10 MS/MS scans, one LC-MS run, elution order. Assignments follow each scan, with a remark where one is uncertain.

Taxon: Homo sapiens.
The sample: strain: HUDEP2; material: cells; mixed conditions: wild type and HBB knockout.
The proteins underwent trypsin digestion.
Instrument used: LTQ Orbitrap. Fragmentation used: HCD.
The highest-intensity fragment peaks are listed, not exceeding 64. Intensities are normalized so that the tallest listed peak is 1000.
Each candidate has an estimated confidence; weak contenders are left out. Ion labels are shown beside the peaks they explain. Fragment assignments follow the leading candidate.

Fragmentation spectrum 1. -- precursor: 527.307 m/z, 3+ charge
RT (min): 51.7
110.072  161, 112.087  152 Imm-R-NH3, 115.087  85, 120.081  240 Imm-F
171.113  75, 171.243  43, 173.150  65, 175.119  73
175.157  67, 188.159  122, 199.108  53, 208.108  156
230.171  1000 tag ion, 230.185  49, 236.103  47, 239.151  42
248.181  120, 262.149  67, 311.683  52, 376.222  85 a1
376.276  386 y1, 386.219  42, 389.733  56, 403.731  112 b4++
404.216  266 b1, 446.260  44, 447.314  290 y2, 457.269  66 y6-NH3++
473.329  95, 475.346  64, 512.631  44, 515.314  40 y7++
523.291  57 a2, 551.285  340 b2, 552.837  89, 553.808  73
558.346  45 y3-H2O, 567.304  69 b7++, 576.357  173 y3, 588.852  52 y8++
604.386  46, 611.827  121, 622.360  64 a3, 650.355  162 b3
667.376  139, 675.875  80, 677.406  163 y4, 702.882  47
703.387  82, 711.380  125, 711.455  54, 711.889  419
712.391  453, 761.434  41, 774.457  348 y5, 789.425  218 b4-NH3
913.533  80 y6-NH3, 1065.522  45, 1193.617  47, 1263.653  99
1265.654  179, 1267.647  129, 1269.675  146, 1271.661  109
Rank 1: [+229.1629]-C[+71.0371]FVRPTEAK[+229.1629]
Match probability: 0.90

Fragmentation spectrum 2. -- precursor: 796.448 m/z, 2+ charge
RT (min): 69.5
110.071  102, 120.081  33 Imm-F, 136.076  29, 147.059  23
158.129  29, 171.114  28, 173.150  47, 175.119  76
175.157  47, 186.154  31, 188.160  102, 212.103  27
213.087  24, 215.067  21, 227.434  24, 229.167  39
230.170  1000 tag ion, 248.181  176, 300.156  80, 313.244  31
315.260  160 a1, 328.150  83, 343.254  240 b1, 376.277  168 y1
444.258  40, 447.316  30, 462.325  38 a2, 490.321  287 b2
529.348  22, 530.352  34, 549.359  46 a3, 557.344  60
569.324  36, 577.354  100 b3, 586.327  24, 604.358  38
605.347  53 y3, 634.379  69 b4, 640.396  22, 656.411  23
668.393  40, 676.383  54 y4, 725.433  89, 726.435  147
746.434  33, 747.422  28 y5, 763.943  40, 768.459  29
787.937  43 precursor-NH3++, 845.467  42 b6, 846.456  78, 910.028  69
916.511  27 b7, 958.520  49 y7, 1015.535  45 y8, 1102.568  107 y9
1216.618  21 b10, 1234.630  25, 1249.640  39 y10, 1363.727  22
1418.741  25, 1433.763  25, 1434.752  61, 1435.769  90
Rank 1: (tmt)-LFSGPNAANN(deam)K(tmt)
Match probability: 0.65
Alternatives: (tmt)-LFSGPNAAN(deam)NK(tmt), probability 0.35

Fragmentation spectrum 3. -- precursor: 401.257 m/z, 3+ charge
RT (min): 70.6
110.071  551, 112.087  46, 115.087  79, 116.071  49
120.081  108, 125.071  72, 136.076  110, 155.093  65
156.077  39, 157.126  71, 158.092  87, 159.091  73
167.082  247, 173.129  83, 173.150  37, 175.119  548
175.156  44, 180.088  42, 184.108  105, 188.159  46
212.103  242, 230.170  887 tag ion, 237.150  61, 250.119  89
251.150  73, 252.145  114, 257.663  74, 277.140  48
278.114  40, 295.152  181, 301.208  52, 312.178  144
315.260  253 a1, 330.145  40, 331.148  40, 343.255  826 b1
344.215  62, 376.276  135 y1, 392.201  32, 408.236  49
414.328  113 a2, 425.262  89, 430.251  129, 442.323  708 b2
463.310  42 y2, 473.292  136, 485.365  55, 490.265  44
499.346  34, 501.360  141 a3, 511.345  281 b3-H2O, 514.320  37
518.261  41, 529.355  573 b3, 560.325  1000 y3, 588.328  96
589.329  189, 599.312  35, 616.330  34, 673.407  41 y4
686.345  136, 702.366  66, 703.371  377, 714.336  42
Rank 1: (tmt)-LVSID(-h2o)SK(tmt)
Match probability: 0.80
Alternatives: (tmt)-LVSIDS(-h2o)K(tmt), probability 0.10

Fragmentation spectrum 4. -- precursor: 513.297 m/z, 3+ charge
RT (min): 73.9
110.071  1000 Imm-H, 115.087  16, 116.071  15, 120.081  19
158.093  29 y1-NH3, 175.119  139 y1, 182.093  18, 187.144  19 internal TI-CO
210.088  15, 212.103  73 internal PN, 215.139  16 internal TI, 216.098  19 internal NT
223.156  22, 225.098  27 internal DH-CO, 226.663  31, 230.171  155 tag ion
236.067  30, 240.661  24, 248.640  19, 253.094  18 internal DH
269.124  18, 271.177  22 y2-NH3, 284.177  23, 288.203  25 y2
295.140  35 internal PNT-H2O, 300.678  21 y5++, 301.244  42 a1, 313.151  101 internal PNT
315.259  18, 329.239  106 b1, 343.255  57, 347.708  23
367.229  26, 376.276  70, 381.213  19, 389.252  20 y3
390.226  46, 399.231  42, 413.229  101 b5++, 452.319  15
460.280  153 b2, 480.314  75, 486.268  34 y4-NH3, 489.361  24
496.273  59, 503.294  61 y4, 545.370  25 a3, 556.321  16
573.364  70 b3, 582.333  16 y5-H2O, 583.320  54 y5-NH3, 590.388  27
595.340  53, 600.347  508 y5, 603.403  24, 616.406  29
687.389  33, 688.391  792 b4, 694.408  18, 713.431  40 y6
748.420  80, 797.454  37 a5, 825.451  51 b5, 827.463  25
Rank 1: (tmt)-VMIDHIPNTIR
Match probability: 0.99
Share of listed intensity explained: 79%

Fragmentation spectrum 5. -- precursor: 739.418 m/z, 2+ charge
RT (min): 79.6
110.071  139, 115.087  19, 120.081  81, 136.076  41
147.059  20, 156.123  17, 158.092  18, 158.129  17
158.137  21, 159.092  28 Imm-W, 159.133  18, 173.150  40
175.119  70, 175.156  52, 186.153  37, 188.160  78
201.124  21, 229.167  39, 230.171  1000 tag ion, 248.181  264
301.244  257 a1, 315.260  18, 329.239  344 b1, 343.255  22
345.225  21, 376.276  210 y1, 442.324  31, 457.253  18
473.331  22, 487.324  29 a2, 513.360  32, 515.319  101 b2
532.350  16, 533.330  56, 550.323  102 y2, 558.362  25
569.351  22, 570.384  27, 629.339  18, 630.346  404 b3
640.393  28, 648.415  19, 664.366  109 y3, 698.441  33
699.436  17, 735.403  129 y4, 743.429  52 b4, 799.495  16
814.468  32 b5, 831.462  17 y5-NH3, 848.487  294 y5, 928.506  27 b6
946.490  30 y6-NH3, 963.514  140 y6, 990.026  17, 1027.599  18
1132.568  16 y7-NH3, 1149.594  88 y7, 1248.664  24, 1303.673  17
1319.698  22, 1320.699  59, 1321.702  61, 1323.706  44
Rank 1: [+229.1629]-VWN[+0.9840]LANC[+71.0371]K[+229.1629]
Match probability: 0.90

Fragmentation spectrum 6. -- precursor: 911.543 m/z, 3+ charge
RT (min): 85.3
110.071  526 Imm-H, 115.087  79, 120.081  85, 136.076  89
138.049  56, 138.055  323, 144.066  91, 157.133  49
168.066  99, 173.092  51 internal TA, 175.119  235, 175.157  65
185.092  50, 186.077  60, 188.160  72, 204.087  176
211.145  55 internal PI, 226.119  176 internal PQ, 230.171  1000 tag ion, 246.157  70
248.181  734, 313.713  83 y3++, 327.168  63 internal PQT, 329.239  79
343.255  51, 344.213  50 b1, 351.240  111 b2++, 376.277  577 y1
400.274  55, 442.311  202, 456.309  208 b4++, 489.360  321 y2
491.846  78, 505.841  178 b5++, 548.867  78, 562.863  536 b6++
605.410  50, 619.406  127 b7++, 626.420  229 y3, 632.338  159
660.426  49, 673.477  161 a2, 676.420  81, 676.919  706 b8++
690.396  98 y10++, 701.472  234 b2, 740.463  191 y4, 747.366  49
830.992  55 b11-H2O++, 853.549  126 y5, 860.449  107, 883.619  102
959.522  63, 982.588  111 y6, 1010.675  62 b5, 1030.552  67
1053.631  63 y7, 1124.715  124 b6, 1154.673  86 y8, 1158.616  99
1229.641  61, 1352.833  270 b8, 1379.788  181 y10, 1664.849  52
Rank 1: (tmt)-NK(tmt)PIVNIDPQTAELNHLK(tmt) at M+1
Match probability: 0.99
Share of listed intensity explained: 64%

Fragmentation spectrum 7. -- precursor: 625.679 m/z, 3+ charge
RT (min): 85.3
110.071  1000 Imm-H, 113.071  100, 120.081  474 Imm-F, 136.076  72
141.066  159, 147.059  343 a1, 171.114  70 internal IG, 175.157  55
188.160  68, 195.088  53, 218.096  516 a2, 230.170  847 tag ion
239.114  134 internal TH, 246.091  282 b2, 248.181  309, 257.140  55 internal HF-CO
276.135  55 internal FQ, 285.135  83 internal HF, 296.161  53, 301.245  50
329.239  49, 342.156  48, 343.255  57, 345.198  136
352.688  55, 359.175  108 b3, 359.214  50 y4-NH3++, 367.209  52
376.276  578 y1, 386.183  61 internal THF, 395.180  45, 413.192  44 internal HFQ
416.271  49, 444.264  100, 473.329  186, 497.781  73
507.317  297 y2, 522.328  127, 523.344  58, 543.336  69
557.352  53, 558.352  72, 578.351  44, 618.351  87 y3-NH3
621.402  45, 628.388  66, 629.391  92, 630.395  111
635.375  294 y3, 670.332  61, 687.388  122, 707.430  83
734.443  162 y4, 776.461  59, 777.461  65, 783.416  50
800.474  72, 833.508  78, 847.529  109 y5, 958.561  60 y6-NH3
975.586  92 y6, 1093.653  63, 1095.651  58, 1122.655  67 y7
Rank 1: C[+71.0371]AIGVTHFQLVQMK[+229.1629]
Match probability: 0.90

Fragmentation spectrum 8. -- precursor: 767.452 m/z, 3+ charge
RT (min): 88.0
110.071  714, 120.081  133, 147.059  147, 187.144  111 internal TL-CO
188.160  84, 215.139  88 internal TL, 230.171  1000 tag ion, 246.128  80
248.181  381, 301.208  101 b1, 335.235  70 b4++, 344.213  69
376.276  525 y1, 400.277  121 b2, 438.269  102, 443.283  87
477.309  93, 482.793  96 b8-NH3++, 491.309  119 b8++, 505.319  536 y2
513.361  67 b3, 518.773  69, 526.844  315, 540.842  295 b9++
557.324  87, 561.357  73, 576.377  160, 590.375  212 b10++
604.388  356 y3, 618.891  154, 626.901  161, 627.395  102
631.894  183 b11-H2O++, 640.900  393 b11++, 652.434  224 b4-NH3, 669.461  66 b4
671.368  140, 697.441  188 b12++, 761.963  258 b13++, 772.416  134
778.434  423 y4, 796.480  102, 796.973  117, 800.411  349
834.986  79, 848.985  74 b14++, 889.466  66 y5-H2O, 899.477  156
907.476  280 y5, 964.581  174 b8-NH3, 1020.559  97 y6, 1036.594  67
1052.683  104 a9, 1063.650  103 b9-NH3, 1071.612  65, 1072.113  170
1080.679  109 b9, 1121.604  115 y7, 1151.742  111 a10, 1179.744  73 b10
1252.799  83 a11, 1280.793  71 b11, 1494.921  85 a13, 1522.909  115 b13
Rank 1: [+229.1629]-AVLRPSGAVVTLEC[+71.0371]VEK[+229.1629]
Match probability: 0.90

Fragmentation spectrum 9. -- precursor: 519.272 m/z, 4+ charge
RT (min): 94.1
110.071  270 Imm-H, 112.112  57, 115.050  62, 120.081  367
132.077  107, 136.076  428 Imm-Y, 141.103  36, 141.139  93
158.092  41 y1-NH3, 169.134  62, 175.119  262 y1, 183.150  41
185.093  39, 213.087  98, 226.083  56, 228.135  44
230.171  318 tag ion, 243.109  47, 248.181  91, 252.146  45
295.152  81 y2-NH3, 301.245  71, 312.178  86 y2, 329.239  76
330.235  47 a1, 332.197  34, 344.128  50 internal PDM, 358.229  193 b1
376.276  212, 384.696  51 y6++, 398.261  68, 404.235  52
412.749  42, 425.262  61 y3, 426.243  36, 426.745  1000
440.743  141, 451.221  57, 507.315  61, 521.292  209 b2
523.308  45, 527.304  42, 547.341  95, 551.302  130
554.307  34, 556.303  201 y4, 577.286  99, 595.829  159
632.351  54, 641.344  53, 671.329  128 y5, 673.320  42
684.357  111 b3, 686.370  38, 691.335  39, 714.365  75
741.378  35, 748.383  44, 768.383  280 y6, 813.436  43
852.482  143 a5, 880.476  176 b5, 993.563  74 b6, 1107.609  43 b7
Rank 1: (tmt)-QYYT(-h2o)LLNQAPDMLHR
Match probability: 0.85
Share of listed intensity explained: 44%

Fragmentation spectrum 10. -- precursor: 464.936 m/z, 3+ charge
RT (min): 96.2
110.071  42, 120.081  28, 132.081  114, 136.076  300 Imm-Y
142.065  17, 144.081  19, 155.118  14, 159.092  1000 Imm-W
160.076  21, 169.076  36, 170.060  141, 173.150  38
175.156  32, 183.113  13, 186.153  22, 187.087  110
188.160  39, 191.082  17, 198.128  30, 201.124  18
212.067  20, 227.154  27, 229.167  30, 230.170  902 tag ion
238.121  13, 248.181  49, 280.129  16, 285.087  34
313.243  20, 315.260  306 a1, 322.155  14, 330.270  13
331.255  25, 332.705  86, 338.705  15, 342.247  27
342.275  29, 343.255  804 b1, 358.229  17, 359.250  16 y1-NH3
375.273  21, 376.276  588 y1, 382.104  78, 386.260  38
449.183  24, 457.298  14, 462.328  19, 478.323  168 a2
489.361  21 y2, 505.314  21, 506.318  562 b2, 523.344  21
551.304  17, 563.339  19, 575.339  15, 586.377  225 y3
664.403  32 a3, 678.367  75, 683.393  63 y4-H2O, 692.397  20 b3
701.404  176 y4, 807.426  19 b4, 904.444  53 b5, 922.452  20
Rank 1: (tmt)-LYWDD(-h2o)LK(tmt)
Match probability: 0.90
Share of listed intensity explained: 77%